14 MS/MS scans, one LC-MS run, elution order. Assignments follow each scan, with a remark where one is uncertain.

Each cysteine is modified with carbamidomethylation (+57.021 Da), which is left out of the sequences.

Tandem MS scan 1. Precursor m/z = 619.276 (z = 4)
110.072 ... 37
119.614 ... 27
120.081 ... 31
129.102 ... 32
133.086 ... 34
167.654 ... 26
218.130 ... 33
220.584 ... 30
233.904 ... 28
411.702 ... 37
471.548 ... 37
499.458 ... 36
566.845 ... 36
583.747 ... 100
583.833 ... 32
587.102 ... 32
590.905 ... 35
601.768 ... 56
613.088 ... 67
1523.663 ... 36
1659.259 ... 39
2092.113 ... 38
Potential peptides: no reliable match

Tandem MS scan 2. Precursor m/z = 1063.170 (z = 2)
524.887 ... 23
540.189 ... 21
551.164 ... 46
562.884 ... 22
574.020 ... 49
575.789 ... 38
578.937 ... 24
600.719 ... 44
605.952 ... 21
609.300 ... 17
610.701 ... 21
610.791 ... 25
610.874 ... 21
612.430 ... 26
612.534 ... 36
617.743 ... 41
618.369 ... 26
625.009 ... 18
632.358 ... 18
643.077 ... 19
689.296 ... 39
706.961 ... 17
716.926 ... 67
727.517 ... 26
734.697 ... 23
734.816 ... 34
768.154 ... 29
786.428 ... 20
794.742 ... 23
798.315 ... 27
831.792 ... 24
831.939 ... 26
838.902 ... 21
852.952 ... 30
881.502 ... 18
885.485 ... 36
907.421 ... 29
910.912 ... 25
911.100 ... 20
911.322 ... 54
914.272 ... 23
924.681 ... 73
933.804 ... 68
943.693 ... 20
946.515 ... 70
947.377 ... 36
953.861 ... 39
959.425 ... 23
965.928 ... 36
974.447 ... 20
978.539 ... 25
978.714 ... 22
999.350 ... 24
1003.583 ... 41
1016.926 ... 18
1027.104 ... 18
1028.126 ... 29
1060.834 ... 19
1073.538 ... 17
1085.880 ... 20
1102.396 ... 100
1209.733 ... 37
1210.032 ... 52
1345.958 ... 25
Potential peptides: no reliable match

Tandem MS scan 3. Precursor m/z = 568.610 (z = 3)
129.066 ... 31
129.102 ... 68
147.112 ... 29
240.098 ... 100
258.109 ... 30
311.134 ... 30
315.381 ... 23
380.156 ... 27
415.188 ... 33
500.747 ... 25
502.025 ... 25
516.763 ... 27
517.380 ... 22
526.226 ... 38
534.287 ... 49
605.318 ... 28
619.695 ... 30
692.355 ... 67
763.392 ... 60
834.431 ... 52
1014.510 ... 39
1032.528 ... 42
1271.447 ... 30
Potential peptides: {"EQASGAQPTAASAAASSAK": "highly likely, 90%"}
Bond coverage: 8 of 18
Protein: Protein Jumonji (Jarid2, Q62315)
Order not shown by the fragments: E1-Q2, A3-Q7, P8-T9, A14-A18
Identified fragments:
- internal GA, 129.066
- y(1)-H2O, 129.102
- y(1), 147.112
- b(2)-H2O, 240.098
- b(2), 258.109
- b(3)-H2O, 311.134
- y(12)++, 516.763
- b(6)-H2O, 526.226
- y(6), 534.287
- y(7), 605.318
- y(8), 692.355
- y(9), 763.392
- y(10), 834.431
- y(12)-H2O, 1014.510
- y(12), 1032.528

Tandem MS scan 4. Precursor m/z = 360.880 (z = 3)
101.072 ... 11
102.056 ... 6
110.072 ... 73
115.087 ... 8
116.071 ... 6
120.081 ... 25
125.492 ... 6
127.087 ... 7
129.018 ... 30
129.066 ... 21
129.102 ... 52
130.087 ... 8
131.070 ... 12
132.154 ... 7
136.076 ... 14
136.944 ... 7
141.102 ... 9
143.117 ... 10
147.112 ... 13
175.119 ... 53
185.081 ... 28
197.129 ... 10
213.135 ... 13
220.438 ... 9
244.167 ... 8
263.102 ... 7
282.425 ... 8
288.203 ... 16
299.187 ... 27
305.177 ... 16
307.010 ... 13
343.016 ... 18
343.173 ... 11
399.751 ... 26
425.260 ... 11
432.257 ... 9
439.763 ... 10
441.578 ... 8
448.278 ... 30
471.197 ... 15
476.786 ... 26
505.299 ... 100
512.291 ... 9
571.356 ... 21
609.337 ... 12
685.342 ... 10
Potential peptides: {"AGGPARPVSLR": "almost certain, 99%"}
Bond coverage: 7 of 10
Protein: Sterile alpha motif domain-containing protein 1 (Samd1, D3YXK1)
Order not shown by the fragments: A5-R6, P7-S9
Identified fragments:
- a(2), 101.072
- b(2), 129.066
- y(1), 175.119
- y(2), 288.203
- y(8)+++, 299.187
- y(7)++, 399.751
- y(8)-NH3++, 439.763
- y(8)++, 448.278
- y(9)++, 476.786
- y(10)++, 505.299
- y(5), 571.356

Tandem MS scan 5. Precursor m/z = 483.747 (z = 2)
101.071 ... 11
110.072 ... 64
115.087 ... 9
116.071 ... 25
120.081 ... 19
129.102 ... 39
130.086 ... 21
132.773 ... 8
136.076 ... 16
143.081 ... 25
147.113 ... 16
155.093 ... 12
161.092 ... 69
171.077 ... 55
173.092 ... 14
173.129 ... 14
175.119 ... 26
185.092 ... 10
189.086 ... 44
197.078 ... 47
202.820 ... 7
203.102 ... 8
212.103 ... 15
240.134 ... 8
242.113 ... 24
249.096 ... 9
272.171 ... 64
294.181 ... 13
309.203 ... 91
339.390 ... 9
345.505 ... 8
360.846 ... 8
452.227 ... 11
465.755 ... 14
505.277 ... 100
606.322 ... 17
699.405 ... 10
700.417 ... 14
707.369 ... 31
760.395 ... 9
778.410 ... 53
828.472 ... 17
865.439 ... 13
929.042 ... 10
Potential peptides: {"TSATTPNFK": "almost certain, 99%"}
Bond coverage: 7 of 8
Protein: Nucleolar and spindle-associated protein 1 (Nusap1, Q9ERH4)
Order not shown by the fragments: P6-N7
Identified fragments:
- immonium F, 120.081
- y(1)-H2O, 129.102
- y(1)-NH3, 130.086
- y(1), 147.113
- a(2), 161.092
- b(2)-H2O, 171.077
- internal AT, 173.092
- internal TT-H2O, 185.092
- b(2), 189.086
- internal TT, 203.102
- internal PN, 212.103
- b(3)-H2O, 242.113
- y(2), 294.181
- y(4), 505.277
- y(5), 606.322
- y(6), 707.369
- y(7)-H2O, 760.395
- y(7), 778.410
- y(8), 865.439

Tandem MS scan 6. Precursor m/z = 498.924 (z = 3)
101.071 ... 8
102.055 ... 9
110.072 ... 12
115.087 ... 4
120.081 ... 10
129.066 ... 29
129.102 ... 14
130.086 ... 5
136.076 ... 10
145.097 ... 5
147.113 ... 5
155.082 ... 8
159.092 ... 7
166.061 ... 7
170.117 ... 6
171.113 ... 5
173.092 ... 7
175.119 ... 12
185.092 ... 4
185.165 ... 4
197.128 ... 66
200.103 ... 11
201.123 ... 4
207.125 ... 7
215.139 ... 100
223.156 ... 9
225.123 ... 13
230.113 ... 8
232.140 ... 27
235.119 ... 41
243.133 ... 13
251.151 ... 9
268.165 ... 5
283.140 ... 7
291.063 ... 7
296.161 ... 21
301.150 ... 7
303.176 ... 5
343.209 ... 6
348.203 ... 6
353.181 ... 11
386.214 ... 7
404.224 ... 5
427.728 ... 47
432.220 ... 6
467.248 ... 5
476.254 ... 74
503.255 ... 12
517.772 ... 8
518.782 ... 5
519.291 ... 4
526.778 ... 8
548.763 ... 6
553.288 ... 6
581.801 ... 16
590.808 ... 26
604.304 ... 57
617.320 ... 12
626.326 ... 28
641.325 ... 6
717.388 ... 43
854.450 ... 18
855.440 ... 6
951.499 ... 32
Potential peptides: {"EIAGATPHITAAEGR with an M+1 precursor": "highly likely, 90%"}
Bond coverage: 11 of 14
Order not shown by the fragments: E1-I2, G4-A5, A12-E13
Identified fragments:
- internal AG-CO, 101.071
- a(1), 102.055
- immonium H, 110.072
- internal AG, 129.066
- internal AT-CO, 145.097
- internal AT-H2O, 155.082
- internal AT, 173.092
- y(1), 175.119
- internal AGA, 200.103
- internal PH-CO, 207.125
- a(2), 215.139
- internal HI-CO, 223.156
- b(2)-H2O, 225.123
- internal GAT, 230.113
- y(2), 232.140
- internal PH, 235.119
- b(2), 243.133
- internal HI, 251.151
- b(3)-H2O, 296.161
- internal AGAT, 301.150
- internal PHI, 348.203
- b(4)-H2O, 353.181
- y(8)++, 427.728
- y(4), 432.220
- y(9)-H2O++, 467.248
- y(9)++, 476.254
- y(5), 503.255
- y(10)-H2O++, 517.772
- y(10)++, 526.778
- y(11)-H2O++, 553.288
- y(12)-H2O++, 581.801
- y(12)++, 590.808
- y(6), 604.304
- y(13)-H2O++, 617.320
- y(13)++, 626.326
- y(7), 717.388
- y(8), 854.450
- y(9), 951.499

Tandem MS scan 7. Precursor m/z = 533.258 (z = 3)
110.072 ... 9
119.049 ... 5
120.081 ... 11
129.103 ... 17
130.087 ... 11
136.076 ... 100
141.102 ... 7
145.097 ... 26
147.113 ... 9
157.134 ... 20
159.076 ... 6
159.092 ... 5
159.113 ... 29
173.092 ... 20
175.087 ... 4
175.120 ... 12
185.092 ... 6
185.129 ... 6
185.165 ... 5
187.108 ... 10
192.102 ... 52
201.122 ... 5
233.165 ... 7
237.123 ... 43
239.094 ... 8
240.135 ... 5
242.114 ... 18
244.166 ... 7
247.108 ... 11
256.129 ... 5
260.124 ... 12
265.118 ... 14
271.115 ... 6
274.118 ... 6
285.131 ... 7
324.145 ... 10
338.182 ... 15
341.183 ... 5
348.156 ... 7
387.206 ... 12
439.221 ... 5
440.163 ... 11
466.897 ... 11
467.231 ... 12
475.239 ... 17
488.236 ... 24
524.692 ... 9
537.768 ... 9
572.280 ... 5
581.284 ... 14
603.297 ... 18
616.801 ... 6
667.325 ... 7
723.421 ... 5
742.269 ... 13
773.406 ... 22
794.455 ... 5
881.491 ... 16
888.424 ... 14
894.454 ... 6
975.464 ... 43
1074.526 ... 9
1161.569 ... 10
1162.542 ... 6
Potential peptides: {"YTTASVSDGLQHYR": "almost certain, 99%"}
Bond coverage: 11 of 13
Protein: E3 ubiquitin/ISG15 ligase TRIM25 (Trim25, Q61510)
Order not shown by the fragments: Y1-T2, G9-L10
Identified fragments:
- immonium H, 110.072
- immonium Y, 136.076
- internal TA-CO, 145.097
- internal AS, 159.076
- internal SV-CO, 159.113
- internal TA, 173.092
- y(1), 175.120
- internal SV, 187.108
- a(2), 237.123
- internal TAS-H2O, 242.114
- b(2)-H2O, 247.108
- internal TAS, 260.124
- b(2), 265.118
- y(2), 338.182
- b(3)-H2O, 348.156
- y(6)++, 387.206
- y(3), 475.239
- y(8)++, 488.236
- y(9)++, 537.768
- y(10)-H2O++, 572.280
- y(10)++, 581.284
- y(4), 603.297
- y(11)++, 616.801
- y(12)++, 667.325
- y(6), 773.406
- y(7), 888.424
- y(8), 975.464
- y(9), 1074.526
- y(10), 1161.569

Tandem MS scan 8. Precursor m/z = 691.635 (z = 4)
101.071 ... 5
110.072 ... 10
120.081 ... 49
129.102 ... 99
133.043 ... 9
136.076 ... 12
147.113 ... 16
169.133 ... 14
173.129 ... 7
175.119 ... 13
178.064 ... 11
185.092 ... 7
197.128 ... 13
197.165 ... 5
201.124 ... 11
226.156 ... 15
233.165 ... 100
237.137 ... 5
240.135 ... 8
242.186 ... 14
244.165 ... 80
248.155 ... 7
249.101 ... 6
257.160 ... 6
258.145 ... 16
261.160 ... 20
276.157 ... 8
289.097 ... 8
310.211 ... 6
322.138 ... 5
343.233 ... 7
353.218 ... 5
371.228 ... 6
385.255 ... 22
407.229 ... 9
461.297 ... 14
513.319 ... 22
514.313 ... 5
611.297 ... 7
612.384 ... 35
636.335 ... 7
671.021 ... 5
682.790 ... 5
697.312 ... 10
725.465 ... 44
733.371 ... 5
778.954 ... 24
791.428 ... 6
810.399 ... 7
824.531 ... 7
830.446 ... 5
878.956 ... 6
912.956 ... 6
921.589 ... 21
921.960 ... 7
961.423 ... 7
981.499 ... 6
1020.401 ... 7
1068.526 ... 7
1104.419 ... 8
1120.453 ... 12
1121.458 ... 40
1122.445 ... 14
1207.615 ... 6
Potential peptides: {"KLSYAEVCQKPPKEPSPVLVQPLR": "highly likely, 90%"}
Bond coverage: 10 of 23
Protein: La-related protein 4 (Larp4, Q8BWW4)
Order not shown by the fragments: K1-L2, S3-V7, C8-K10, P11-S16, P22-L23
Identified fragments:
- immonium Q, 101.071
- immonium C(cam), 133.043
- immonium Y, 136.076
- y(1), 175.119
- b(2), 242.186
- y(4)++, 257.160
- internal PVL, 310.211
- internal SYA, 322.138
- y(3), 385.255
- y(8)++, 461.297
- y(4), 513.319
- y(5), 612.384
- internal PPKEPS, 636.335
- y(6), 725.465
- y(14)++, 778.954
- b(7), 791.428
- y(7), 824.531
- y(8), 921.589
- b(10), 1207.615

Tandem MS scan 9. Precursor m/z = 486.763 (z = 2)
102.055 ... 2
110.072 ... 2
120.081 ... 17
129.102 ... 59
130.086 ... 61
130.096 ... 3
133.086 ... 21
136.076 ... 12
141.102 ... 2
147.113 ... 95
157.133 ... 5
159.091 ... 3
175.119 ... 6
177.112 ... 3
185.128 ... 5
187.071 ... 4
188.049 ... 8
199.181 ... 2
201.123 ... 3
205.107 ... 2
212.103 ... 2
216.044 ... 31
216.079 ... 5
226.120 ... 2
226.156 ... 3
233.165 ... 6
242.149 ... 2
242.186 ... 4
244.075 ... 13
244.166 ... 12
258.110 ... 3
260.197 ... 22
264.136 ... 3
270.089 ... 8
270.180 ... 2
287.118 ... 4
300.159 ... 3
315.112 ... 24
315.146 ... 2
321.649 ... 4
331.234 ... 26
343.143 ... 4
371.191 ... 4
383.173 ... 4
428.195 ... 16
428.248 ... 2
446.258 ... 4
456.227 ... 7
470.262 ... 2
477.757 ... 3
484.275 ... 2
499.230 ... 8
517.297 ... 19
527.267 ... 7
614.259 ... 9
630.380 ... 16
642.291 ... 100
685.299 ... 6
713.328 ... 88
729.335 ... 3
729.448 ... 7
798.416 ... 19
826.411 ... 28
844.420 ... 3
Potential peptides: no peptide assigned

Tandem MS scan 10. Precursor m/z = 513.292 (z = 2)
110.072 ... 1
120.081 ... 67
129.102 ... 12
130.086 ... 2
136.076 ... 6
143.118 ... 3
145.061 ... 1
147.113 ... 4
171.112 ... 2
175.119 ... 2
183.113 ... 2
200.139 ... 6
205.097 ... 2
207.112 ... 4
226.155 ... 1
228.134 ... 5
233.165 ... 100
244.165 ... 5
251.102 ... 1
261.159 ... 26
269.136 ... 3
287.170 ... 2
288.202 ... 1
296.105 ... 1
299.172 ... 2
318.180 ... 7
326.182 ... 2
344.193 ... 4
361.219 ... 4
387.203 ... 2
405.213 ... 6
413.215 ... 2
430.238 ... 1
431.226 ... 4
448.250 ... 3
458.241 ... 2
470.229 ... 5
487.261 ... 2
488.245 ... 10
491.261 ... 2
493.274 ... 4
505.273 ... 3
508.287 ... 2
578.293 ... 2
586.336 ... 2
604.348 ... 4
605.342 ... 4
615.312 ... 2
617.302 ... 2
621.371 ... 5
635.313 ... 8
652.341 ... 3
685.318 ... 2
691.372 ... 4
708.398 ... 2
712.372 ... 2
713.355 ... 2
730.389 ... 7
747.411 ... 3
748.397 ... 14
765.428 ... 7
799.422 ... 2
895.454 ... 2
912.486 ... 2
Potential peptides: {"LHLESKGNK": "less likely, 35%"}
Identified fragments:
- immonium H, 110.072
- y(1)-H2O, 129.102
- y(1)-NH3, 130.086
- y(1), 147.113
- y(2), 261.159
- y(3), 318.180
- b(8)-H2O++, 431.226
- b(4), 493.274
- b(6)-NH3, 691.372
- b(6), 708.398
- b(7)-H2O, 747.411
- b(7)-NH3, 748.397
- b(7), 765.428
- y(8)-NH3, 895.454
- y(8), 912.486

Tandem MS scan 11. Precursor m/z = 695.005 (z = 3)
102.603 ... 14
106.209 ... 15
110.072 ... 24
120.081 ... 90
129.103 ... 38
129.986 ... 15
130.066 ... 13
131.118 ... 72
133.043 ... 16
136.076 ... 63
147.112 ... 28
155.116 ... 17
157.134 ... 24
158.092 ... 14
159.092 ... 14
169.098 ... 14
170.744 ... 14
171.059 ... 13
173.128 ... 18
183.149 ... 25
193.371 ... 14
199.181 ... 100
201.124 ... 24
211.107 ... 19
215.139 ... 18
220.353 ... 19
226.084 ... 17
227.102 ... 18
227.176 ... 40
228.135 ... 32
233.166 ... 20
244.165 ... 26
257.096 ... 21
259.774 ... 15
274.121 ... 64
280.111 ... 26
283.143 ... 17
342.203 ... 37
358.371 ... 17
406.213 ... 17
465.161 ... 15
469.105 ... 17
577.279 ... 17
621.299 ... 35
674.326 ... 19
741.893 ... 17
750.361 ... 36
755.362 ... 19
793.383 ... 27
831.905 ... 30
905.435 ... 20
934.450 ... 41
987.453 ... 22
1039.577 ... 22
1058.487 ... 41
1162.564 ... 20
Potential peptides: {"LCFYGTGLIAGHGFTSPER": "highly likely, 90%"}
Bond coverage: 7 of 18
Protein: F-box only protein 31 (Fbxo31, Q3TQF0)
Order not shown by the fragments: L1-C2, G5-I9, G11-H12, F14-R19
Identified fragments:
- immonium H, 110.072
- immonium F, 120.081
- immonium C(cam), 133.043
- immonium Y, 136.076
- y(1)-NH3, 158.092
- b(2), 274.121
- y(11)-H2O++, 577.279
- b(13)++, 674.326
- y(15)++, 750.361
- y(7), 793.383
- y(16)++, 831.905
- y(17)++, 905.435
- y(9), 987.453
- y(10), 1058.487

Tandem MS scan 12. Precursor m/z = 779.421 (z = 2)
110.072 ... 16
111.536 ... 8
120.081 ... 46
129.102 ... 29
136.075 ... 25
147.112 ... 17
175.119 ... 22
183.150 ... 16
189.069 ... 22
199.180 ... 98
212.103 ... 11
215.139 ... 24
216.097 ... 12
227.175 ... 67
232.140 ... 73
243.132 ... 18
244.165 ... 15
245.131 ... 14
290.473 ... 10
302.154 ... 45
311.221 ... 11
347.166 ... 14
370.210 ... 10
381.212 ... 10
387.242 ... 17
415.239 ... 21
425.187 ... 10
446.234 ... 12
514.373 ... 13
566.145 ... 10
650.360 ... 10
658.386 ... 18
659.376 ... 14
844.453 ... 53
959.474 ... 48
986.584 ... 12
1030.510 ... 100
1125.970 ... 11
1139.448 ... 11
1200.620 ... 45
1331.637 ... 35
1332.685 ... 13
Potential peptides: no reliable match

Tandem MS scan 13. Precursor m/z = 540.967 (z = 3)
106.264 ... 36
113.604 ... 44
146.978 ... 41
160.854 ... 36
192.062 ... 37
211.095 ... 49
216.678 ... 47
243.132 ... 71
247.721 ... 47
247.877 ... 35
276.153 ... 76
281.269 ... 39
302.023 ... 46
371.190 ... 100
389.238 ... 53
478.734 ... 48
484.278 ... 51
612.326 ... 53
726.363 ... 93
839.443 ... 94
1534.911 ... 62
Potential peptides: {"LEQLQAVLSSYLEK": "almost certain, 99%"}
Bond coverage: 8 of 13
Protein: WD repeat-containing protein 18 (Wdr18, Q4VBE8)
Order not shown by the fragments: L1-E2, A6-V7, S9-Y11, E13-K14
Identified fragments:
- b(2), 243.132
- y(2), 276.153
- b(3), 371.190
- y(3), 389.238
- b(4), 484.278
- b(5), 612.326
- y(6), 726.363
- y(7), 839.443

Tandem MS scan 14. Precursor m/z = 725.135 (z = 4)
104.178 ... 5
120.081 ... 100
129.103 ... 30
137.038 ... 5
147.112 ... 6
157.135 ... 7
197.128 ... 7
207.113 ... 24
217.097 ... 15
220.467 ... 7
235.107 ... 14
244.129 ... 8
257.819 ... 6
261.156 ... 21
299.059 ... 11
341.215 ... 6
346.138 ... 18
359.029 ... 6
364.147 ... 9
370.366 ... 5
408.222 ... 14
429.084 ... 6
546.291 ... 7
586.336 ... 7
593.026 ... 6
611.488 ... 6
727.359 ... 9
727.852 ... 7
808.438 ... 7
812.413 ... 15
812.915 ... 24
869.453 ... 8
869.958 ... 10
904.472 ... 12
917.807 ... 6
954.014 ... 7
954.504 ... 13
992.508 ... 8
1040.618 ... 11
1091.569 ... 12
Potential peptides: {"FSEISADKLVALGLFSQHFNLATFNK": "highly likely, 90%"}
Bond coverage: 11 of 25
Protein: DNA (cytosine-5)-methyltransferase 3B (Dnmt3b, O88509)
Order not shown by the fragments: F1-S2, I4-L9, A11-L12, G13-L14, F15-Q17, F19-T23
Identified fragments:
- immonium F, 120.081
- y(1)-H2O, 129.103
- y(1), 147.112
- a(2), 207.113
- b(2)-H2O, 217.097
- b(2), 235.107
- y(2)-NH3, 244.129
- y(2), 261.156
- internal VALG, 341.215
- b(3)-H2O, 346.138
- b(3), 364.147
- y(3), 408.222
- y(9)++, 546.291
- y(12)++, 727.359
- y(14)++, 812.413
- y(14)++ iso1, 812.915
- y(16)++, 904.472
- b(25)+++, 917.807
- y(17)++, 954.014
- y(8), 954.504
- y(9), 1091.569

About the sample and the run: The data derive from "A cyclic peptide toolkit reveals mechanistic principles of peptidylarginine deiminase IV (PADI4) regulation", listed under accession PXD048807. The sample derives from Mus musculus. Recorded for this sample: strain: E14 mouse embryonic stem cells; material: cell lysate; genotype: stable expression of human PADI4; extract: cyclic peptide pull-down. The digesting enzyme was trypsin. Spectra were recorded on Q Exactive using HCD fragmentation.